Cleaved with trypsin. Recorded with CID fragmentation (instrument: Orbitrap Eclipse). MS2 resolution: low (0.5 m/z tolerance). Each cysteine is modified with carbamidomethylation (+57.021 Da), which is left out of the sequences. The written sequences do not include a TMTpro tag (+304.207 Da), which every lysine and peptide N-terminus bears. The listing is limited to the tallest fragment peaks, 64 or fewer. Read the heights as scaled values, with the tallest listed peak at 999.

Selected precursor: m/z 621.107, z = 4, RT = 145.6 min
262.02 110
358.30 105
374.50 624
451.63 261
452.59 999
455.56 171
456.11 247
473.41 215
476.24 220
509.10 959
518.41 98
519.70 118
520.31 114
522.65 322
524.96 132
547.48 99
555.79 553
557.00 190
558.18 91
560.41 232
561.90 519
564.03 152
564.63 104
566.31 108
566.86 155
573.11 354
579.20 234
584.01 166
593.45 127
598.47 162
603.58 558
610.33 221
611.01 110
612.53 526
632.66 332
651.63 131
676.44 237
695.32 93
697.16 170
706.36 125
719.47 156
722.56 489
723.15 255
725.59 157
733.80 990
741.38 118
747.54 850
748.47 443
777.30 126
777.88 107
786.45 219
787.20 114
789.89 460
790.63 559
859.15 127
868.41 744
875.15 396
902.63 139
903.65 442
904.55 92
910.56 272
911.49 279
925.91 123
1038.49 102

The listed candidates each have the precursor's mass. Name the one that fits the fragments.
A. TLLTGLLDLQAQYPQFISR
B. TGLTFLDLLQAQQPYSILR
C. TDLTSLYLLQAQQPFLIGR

A, peptide TLLTGLLDLQAQYPQFISR.

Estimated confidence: 99%
Fragment annotation:
747.54 → y_6
374.50 → y_6²⁺
910.56 → y_7
555.79 → y_9²⁺
733.80 → y_12²⁺
789.89 → y_13²⁺
875.15 → y_15²⁺
925.91 → y_16²⁺
632.66 → b_3
790.63 → b_5
903.65 → b_6
722.56 → b_11²⁺
868.41 → b_13²⁺
358.30 → y_3-NH3
859.15 → b_13-H2O²⁺
748.47 → y_6 M+1
904.55 → b_6 M+1